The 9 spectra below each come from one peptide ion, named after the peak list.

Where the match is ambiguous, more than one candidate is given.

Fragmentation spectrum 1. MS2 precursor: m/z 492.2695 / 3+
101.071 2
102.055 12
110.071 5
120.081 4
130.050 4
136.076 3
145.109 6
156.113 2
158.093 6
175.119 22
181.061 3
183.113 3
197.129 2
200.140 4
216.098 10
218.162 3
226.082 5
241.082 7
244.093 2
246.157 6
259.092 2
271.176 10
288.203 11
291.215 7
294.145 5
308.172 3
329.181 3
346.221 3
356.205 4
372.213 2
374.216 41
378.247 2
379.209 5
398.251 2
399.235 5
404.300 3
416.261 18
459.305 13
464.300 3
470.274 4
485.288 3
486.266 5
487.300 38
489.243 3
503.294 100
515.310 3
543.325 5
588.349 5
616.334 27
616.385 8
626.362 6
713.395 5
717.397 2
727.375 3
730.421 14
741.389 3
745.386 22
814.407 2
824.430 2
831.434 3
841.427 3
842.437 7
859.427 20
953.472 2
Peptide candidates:
1) (itraq4)-TQLEENISQLR | near certain, 99%
Molecular formula: C59[13C]3H107N18[15N]O22; Calculated mass: 1473.7909 Da; Error: -2.9 ppm; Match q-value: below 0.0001
Peak identities:
m/z 101.07: imm(Q)
m/z 102.06: imm(E)
m/z 145.11: cleaved tag
m/z 158.09: y1-NH3
m/z 175.12: y1
m/z 216.10: int. SQ
m/z 218.16: a1
m/z 226.08: int. EN-H2O
m/z 241.08: int. EE-H2O
m/z 244.09: int. EN
m/z 246.16: b1
m/z 259.09: int. EE
m/z 271.18: y2-NH3
m/z 288.20: y2
m/z 329.18: int. ISQ
m/z 346.22: a2
m/z 356.21: b2-H2O
m/z 374.22: b2
m/z 398.25: y3-H2O
m/z 399.24: y3-NH3
m/z 416.26: y3
m/z 459.31: a3
m/z 470.27: b3-NH3
m/z 485.29: y4-H2O
m/z 486.27: prec-H2O+++
m/z 487.30: b3
m/z 503.29: y4
m/z 713.40: y6-NH3
m/z 727.38: b5-H2O
m/z 730.42: y6
m/z 745.39: b5
m/z 831.43: a6
m/z 842.44: y7-NH3
m/z 859.43: b6

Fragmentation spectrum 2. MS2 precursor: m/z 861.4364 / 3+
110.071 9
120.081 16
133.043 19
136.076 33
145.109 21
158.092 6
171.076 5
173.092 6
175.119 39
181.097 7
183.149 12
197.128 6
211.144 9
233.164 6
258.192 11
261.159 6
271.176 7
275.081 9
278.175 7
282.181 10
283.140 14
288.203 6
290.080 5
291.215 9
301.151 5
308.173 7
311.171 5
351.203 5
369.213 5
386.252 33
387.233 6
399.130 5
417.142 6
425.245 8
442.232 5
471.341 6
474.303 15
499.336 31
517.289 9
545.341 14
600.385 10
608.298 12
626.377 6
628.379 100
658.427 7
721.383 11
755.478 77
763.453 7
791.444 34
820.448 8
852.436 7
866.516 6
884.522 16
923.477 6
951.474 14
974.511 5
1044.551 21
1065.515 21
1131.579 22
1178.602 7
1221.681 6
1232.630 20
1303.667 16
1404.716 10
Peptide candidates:
1) (itraq4)-LQLEYC(cam)NLTATSC(cam)EPLASVLR | near certain, 99%
Molecular formula: C108[13C]3H184N29[15N]O36S2; Calculated mass: 2581.3002 Da; Error: -5.0 ppm; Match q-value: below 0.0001
Peak identities:
m/z 133.04: imm(C(cam))
m/z 136.08: imm(Y)
m/z 145.11: cleaved tag
m/z 158.09: y1-NH3
m/z 173.09: int. TA
m/z 175.12: y1
m/z 183.15: int. PL-CO
m/z 211.14: int. PL
m/z 258.19: b1
m/z 271.18: y2-NH3
m/z 275.08: int. C(cam)N
m/z 282.18: int. PLA
m/z 288.20: y2
m/z 290.08: int. C(cam)E
m/z 369.21: int. PLAS
m/z 386.25: b2
m/z 471.34: a3
m/z 474.30: y4
m/z 499.34: b3
m/z 545.34: y5
m/z 600.39: a4
m/z 628.38: b4
m/z 658.43: y6
m/z 755.48: y7
m/z 791.44: b5
m/z 866.52: y8-H2O
m/z 884.52: y8
m/z 923.48: a6
m/z 951.47: b6
m/z 1044.55: y9
m/z 1065.52: b7
m/z 1131.58: y10
m/z 1178.60: b8
m/z 1232.63: y11
m/z 1303.67: y12
m/z 1404.72: y13

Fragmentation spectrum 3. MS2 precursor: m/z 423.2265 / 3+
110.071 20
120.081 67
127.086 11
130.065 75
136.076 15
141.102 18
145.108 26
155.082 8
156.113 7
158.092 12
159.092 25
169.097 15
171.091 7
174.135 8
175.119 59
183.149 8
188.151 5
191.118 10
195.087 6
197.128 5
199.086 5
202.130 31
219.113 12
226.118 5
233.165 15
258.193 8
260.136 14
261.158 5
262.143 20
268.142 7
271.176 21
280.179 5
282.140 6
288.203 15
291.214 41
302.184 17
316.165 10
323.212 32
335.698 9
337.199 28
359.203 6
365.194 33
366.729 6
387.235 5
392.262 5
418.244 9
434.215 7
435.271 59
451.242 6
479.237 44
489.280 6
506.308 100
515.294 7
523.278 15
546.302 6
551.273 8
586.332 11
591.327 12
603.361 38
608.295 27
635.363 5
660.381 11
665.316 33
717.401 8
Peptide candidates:
1) (itraq4)-GYWGGPAFLR | near certain, 99%
Molecular formula: C59[13C]3H86N15[15N]O13; Calculated mass: 1266.6631 Da; Error: -4.3 ppm; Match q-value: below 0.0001
Peak identities:
m/z 120.08: imm(F)
m/z 127.09: int. GP-CO
m/z 136.08: imm(Y)
m/z 141.10: int. PA-CO
m/z 145.11: cleaved tag
m/z 155.08: int. GP
m/z 158.09: y1-NH3
m/z 159.09: imm(W)
m/z 169.10: int. PA
m/z 174.14: a1
m/z 175.12: y1
m/z 191.12: int. AF-CO
m/z 202.13: b1
m/z 219.11: int. AF
m/z 226.12: int. GPA
m/z 233.17: int. FL-CO
m/z 261.16: int. FL
m/z 271.18: y2-NH3
m/z 288.20: y2
m/z 302.18: y5++
m/z 316.17: int. PAF
m/z 337.20: a2
m/z 359.20: y7++
m/z 365.19: b2
m/z 418.24: y3-NH3
m/z 435.27: y3
m/z 489.28: y4-NH3
m/z 506.31: y4
m/z 523.28: a3
m/z 551.27: b3
m/z 586.33: y5-NH3
m/z 603.36: y5
m/z 608.30: b4
m/z 660.38: y6
m/z 665.32: b5
m/z 717.40: y7

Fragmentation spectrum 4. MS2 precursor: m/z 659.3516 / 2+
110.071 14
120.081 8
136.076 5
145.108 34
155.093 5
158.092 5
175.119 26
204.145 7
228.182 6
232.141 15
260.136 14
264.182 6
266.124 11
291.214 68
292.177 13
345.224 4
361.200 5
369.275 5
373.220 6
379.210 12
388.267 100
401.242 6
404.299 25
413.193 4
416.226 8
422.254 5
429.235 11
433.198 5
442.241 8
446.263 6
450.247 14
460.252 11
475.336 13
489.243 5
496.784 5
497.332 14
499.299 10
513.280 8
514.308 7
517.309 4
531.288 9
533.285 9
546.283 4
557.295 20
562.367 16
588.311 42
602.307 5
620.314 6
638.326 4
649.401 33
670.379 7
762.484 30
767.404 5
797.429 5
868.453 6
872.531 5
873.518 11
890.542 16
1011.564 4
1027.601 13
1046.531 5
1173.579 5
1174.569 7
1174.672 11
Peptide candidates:
1) (itraq4)-SFATSYEPK(itraq4) | near certain, 99%
Molecular formula: C55[13C]6H92N12[15N]2O18; Calculated mass: 1316.6856 Da; Error: +2.3 ppm; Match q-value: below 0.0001
Peak identities:
m/z 120.08: imm(F)
m/z 136.08: imm(Y)
m/z 145.11: cleaved tag
m/z 204.15: a1
m/z 232.14: b1
m/z 291.21: y1
m/z 361.20: b2-H2O
m/z 379.21: b2
m/z 388.27: y2
m/z 422.25: a3
m/z 450.25: b3
m/z 499.30: y3-H2O
m/z 517.31: y3
m/z 533.29: b4-H2O
m/z 620.31: b5-H2O
m/z 638.33: b5
m/z 767.40: y5
m/z 868.45: y6

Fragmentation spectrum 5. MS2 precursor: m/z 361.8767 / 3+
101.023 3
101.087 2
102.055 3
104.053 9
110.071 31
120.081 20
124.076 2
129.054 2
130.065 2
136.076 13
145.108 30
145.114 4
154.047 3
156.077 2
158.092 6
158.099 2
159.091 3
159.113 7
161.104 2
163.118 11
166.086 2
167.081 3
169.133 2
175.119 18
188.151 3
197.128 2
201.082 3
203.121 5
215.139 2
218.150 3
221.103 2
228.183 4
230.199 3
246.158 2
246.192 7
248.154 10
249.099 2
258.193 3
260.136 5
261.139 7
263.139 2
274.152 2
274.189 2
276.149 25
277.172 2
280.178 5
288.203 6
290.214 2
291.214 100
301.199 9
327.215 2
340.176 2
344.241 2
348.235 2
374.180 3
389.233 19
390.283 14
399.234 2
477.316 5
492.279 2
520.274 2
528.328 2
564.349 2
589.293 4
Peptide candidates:
1) (itraq4)-MLMSSVK(itraq4) | near certain, 99%
Molecular formula: C41[13C]6H86N10[15N]2O12S2; Calculated mass: 1082.6072 Da; Error: +1.0 ppm; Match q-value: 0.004
Peak identities:
m/z 104.05: imm(M)
m/z 145.11: cleaved tag
m/z 248.15: a1
m/z 274.19: y1-NH3
m/z 276.15: b1
m/z 291.21: y1
m/z 389.23: b2
m/z 390.28: y2
m/z 477.32: y3
m/z 492.28: a3
m/z 520.27: b3
m/z 564.35: y4
m/z 589.29: b4-H2O

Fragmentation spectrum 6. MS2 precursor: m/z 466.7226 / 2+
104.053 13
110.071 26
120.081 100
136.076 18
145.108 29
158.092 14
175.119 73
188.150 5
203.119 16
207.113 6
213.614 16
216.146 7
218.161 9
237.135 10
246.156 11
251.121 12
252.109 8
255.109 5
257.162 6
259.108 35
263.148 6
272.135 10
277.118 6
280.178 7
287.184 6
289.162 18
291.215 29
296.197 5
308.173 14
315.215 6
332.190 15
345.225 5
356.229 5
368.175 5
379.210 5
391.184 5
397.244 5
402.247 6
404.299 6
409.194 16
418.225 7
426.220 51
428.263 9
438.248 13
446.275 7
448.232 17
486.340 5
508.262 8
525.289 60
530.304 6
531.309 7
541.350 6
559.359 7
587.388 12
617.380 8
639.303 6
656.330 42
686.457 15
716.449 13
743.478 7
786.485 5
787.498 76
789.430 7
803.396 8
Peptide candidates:
1) (ac)-SFMVHNR | near certain, 99%
Molecular formula: C40H61N13O11S; Calculated mass: 931.4334 Da; Error: -3.0 ppm; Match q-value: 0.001
Peak identities:
m/z 104.05: imm(M)
m/z 110.07: imm(H)
m/z 120.08: imm(F)
m/z 158.09: y1-NH3
m/z 175.12: y1
m/z 237.14: int. VH
m/z 252.11: int. HN
m/z 259.11: b2-H2O
m/z 263.15: y4++
m/z 272.14: y2-NH3
m/z 277.12: b2
m/z 289.16: y2
m/z 368.18: int. MVH
m/z 409.19: y3-NH3
m/z 426.22: y3
m/z 508.26: y4-NH3
m/z 525.29: y4
m/z 639.30: y5-NH3
m/z 656.33: y5
m/z 803.40: y6

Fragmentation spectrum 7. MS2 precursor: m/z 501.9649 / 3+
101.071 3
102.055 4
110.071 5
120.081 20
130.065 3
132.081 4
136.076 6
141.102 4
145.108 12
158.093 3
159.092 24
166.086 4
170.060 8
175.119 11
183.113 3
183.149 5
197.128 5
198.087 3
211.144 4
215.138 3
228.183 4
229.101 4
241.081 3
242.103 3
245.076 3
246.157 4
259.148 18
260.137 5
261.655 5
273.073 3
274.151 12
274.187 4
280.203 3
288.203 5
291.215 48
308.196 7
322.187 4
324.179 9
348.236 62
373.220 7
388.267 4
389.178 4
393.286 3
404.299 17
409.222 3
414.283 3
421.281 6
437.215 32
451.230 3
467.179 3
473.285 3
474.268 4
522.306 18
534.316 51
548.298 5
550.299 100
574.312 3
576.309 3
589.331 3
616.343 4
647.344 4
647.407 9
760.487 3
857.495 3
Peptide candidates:
1) (itraq4)-EYIPPLIWGK(itraq4) | near certain, 99%
Molecular formula: C69[13C]6H114N14[15N]2O16; Calculated mass: 1502.8741 Da; Error: -0.8 ppm; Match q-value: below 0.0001
Peak identities:
m/z 102.06: imm(E)
m/z 136.08: imm(Y)
m/z 145.11: cleaved tag
m/z 159.09: imm(W)
m/z 183.15: int. IP-CO
m/z 211.14: int. IP
m/z 246.16: a1
m/z 259.15: y3-NH3++
m/z 274.15: b1
m/z 274.19: y1-NH3
m/z 291.22: y1
m/z 308.20: int. IPP
m/z 348.24: y2
m/z 409.22: a2
m/z 421.28: int. IPPL
m/z 437.22: b2
m/z 522.31: a3
m/z 534.32: y3
m/z 550.30: b3
m/z 647.34: b4
m/z 647.41: y4
m/z 760.49: y5
m/z 857.50: b6

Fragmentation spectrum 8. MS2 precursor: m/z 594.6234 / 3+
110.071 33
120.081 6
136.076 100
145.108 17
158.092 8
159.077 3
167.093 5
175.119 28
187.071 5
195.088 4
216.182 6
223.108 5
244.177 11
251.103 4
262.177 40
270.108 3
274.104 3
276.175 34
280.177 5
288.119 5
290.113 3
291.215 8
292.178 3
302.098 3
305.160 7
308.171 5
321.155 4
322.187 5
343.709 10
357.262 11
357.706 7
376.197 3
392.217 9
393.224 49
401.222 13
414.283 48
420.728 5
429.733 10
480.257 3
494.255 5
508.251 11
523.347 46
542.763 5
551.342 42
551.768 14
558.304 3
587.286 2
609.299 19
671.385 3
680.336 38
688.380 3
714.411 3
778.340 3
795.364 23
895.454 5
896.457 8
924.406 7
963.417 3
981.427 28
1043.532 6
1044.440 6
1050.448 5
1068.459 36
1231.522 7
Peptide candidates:
1) (itraq4)-VIGHYSGEDATDAFR | near certain, 99%
Molecular formula: C75[13C]3H116N21[15N]O26; Calculated mass: 1780.8502 Da; Error: -1.0 ppm; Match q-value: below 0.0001
Peak identities:
m/z 110.07: imm(H)
m/z 120.08: imm(F)
m/z 136.08: imm(Y)
m/z 145.11: cleaved tag
m/z 158.09: y1-NH3
m/z 159.08: int. GE-CO
m/z 167.09: int. GH-CO
m/z 175.12: y1
m/z 187.07: int. GE
m/z 195.09: int. GH
m/z 216.18: a1
m/z 223.11: int. YS-CO
m/z 244.18: b1
m/z 251.10: int. YS
m/z 270.11: int. DAT-H2O
m/z 274.10: int. SGE
m/z 276.18: b4++
m/z 288.12: int. DAT
m/z 302.10: int. GED
m/z 305.16: y2-NH3
m/z 308.17: int. IGH
m/z 322.19: y2
m/z 357.26: b2
m/z 357.71: b5++
m/z 376.20: y3-NH3
m/z 392.22: b6-H2O++
m/z 393.22: y3
m/z 401.22: b6++
m/z 414.28: b3
m/z 420.73: b7-H2O++
m/z 429.73: b7++
m/z 494.26: b8++
m/z 508.25: y4
m/z 523.35: a4
m/z 542.76: b9-H2O++
m/z 551.34: b4
m/z 551.77: b9++
m/z 587.29: b10++
m/z 609.30: y5
m/z 680.34: y6
m/z 714.41: b5
m/z 778.34: y7-NH3
m/z 795.36: y7
m/z 924.41: y8
m/z 963.42: y9-H2O
m/z 981.43: y9
m/z 1050.45: y10-H2O
m/z 1068.46: y10
m/z 1231.52: y11

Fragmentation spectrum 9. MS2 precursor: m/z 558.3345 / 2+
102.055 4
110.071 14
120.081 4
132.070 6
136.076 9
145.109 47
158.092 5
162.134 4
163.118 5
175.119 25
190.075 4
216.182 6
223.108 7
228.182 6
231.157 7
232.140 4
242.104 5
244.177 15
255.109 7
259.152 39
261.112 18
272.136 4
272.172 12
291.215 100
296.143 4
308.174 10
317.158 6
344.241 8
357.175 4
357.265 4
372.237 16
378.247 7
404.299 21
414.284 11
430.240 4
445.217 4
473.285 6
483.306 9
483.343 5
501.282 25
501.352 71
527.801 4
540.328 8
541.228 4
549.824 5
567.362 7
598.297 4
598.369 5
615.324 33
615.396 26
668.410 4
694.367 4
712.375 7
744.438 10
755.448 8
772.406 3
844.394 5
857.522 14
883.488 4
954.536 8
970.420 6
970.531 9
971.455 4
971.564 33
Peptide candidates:
1) (itraq4)-NLENPIK(itraq4) | near certain, 99%
Molecular formula: C44[13C]6H86N12[15N]2O14; Calculated mass: 1114.6590 Da; Error: -4.1 ppm; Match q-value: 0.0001
Peak identities:
m/z 102.06: imm(E)
m/z 145.11: cleaved tag
m/z 231.16: a1
m/z 259.15: b1
m/z 291.22: y1
m/z 344.24: a2
m/z 357.18: int. LEN
m/z 372.24: b2
m/z 404.30: y2
m/z 473.29: a3
m/z 483.34: y3-H2O
m/z 501.28: b3
m/z 501.35: y3
m/z 549.82: prec-NH3++
m/z 598.30: b4-NH3
m/z 598.37: y4-NH3
m/z 615.32: b4
m/z 615.40: y4
m/z 694.37: b5-H2O
m/z 712.38: b5
m/z 744.44: y5
m/z 857.52: y6

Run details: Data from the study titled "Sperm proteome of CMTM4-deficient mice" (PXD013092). The sample was obtained from Mus musculus. Sample details: material: sperm; itraq mix: Cmtm4 knockout and wild type. Digestion was done with trypsin. Instrument | Q Exactive.